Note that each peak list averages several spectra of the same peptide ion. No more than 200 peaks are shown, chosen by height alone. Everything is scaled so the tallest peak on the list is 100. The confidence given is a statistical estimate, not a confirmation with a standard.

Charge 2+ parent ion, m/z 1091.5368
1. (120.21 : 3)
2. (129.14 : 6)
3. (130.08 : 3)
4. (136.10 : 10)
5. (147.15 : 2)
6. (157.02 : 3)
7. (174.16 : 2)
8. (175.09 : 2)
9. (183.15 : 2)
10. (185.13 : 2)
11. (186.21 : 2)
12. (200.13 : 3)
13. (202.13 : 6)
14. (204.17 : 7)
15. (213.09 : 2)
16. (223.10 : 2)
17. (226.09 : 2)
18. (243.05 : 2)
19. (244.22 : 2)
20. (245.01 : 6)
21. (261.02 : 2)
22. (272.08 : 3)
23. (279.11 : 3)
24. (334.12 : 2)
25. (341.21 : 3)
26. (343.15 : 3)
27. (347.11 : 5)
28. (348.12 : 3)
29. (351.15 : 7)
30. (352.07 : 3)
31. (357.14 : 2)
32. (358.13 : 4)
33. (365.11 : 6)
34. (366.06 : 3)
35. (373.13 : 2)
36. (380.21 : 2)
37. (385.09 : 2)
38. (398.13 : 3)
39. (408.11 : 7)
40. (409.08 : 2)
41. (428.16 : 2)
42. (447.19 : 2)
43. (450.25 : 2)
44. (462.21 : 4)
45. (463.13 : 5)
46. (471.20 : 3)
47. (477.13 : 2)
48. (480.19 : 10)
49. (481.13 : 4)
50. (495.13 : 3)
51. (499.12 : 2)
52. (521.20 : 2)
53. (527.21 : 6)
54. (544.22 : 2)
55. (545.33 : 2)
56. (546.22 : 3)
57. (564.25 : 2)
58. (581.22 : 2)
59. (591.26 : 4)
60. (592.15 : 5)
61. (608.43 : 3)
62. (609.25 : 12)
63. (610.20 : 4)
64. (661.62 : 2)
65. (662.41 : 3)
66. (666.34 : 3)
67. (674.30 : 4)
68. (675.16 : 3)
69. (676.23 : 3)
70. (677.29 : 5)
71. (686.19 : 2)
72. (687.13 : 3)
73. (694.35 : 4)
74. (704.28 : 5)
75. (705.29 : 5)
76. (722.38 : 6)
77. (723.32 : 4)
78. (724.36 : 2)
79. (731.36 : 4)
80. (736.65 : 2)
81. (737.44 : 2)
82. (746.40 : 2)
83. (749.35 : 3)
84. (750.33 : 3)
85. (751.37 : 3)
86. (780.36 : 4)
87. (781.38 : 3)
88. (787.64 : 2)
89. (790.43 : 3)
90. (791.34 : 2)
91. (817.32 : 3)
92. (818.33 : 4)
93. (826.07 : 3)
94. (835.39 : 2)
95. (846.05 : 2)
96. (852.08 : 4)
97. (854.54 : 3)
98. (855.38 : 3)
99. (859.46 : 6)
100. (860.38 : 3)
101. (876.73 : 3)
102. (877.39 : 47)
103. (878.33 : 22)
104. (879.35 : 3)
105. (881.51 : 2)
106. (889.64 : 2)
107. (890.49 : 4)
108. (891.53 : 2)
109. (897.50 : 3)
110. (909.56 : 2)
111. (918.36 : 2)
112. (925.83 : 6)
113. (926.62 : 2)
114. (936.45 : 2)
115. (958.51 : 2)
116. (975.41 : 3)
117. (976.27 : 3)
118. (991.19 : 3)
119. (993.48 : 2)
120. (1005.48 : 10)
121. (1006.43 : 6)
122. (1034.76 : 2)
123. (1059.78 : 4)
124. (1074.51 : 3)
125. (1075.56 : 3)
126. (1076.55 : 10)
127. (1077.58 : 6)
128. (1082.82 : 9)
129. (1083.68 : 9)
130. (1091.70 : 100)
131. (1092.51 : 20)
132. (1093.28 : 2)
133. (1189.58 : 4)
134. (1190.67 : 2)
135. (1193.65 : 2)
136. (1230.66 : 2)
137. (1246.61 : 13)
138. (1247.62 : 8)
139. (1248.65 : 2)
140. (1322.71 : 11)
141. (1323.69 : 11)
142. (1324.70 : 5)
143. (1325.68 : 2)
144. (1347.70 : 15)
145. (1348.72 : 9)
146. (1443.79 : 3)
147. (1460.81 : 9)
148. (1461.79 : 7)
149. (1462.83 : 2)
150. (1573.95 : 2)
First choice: NSYDEILTGLAKPGGGEEFGK [secure]
Modified residues: none; Intensity explained: 44%; Bonds covered: 15 of 20; Order taken from the database: N1-S2, D4-I6, G16-E18
Assignments:
147.15	y(1)
204.17	y(2)
351.15	y(3)
666.34	y(6)
723.32	y(7)
780.36	y(8)
877.39	y(9)
1005.48	y(10)
1076.55	y(11)
1189.58	y(12)
1246.61	y(13)
1347.70	y(14)
674.30	y(14)(2+)
1460.81	y(15)
731.36	y(15)(2+)
202.13	b(2)
365.11	b(3)
722.38	b(6)
835.39	b(7)
936.45	b(8)
993.48	b(9)
129.14	y(1)-18
186.21	y(2)-18
859.46	y(9)-18
1443.79	y(15)-17
185.13	b(2)-17
347.11	b(3)-18
463.13	b(4)-17
592.15	b(5)-17
704.28	b(6)-18
817.32	b(7)-18
818.33	b(7)-17
918.36	b(8)-18
975.41	b(9)-18
174.16	a(2)
581.22	a(5)
694.35	a(6)
480.19	b(4) or y(4)
609.25	b(5) or y(5)
1082.82	prec-18(2+)
120.21	immonium F
136.10	immonium Y
878.33	y(9) isotope
1006.43	y(10) isotope
1077.58	y(11) isotope
1190.67	y(12) isotope
1247.62	y(13) isotope
1348.72	y(14) isotope
1461.79	y(15) isotope

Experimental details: In terms of species, the sample is from Zea mays. How were the ions fragmented? By HCD. Fragment m/z values are accurate only to about 0.5.